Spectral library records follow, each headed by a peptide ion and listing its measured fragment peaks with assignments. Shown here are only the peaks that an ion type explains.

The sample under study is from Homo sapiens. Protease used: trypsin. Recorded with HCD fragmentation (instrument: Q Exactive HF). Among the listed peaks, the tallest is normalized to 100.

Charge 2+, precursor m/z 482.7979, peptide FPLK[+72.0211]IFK
294.180 [33] = y2+;
407.272 [28] = y3+;
409.264 [100] = y6++;
411.260 [84] = internal PLK[+72.0211];
524.349 [38] = internal PLK[+72.0211]I;
607.389 [33] = y4+;
720.466 [54] = y5+;
817.518 [42] = y6+
Confidence: probable